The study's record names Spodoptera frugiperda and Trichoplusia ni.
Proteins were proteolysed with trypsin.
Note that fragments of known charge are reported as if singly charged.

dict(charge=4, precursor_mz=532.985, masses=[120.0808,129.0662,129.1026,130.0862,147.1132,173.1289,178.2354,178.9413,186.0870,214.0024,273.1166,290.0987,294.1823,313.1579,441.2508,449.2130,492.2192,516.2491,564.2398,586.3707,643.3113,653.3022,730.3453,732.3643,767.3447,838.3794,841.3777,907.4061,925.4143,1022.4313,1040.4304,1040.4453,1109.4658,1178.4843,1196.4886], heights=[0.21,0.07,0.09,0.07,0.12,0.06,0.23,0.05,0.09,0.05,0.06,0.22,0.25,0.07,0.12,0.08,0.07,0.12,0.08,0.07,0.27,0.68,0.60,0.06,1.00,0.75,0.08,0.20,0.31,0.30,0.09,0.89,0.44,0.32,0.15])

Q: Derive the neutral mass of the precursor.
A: The m/z less the proton mass (1.00728), all multiplied by 4, is 2127.911 Da.

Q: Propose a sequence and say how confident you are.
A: REETHNASDSSGQSSDFFK
Chance of being right: 99%

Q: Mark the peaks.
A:
120.0808,imm(F)
129.1026,y1-H2O+
130.0862,y1-NH3+
147.1132,y1+
186.0870,int NA
290.0987,int SDS
294.1823,y2+
441.2508,y3+
449.2130,y8-H2O++
564.2398,b10++
643.3113,y5+
653.3022,b5+
730.3453,y6+
767.3447,b6+
838.3794,b7+
841.3777,y7-NH3+
907.4061,b8-H2O+
925.4143,b8+
1022.4313,b9-H2O+
1040.4453,b9+
1109.4658,b10-H2O+
1196.4886,b11-H2O+